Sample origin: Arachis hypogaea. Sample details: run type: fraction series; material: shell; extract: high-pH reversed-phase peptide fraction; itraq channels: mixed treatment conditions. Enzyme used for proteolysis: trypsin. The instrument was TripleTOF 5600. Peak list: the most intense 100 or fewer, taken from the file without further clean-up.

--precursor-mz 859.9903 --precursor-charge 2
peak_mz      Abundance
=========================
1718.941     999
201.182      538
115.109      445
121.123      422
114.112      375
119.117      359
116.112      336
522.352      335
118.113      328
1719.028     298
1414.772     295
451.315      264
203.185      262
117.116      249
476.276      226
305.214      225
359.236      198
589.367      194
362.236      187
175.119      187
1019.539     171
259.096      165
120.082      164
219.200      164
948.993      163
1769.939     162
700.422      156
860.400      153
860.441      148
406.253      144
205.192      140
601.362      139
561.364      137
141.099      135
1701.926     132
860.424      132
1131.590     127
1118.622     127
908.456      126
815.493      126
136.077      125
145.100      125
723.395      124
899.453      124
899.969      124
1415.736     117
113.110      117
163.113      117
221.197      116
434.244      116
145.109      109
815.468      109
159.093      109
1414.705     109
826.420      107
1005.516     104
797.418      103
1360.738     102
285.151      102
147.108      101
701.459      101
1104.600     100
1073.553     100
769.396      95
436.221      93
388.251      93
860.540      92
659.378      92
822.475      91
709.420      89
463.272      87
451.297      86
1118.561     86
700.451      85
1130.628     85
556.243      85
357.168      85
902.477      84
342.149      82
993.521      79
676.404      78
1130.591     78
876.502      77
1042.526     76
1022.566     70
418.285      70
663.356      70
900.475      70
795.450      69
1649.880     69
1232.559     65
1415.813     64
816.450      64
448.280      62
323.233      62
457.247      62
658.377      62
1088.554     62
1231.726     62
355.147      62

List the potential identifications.
(+304.21)-GNISLDDVIEIAR [99%]

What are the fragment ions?
| m/z | ion |
|---|---|
| 175.119 | y1 +R |
| 359.236 | y3 +IA |
| 601.362 | y5 +IE |
| 700.422 | y6 +V |
| 815.468 | y7 +D |
| 1130.591 | y10 +SLD |
| 362.236 | b1 +(+304.21)-G |
| 476.276 | b2 +N |
| 589.367 | b3 +I |
| 676.404 | b4 +S |
| 1019.539 | b7 +LDD |
| 1118.622 | b8 +V |
| 1360.738 | b10 +IE |
| 658.377 | b4-H2O |
| 659.378 | b4-NH3 |
| 448.280 | a2 |
| 561.364 | a3 |
| 305.214 | whole tag |
| 113.110 | tag reporter |
| 114.112 | tag reporter |
| 115.109 | tag reporter |
| 116.112 | tag reporter |
| 117.116 | tag reporter |
| 118.113 | tag reporter |
| 119.117 | tag reporter |
| 121.123 | tag reporter |

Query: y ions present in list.
y1, y3, y5, y6, y7 and y10.

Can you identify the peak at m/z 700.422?
At m/z 700.422: y6, corresponding to the last 6 residues (VIEIAR), charge 1+.

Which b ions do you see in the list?
b1, b2, b3, b4, b7, b8 and b10.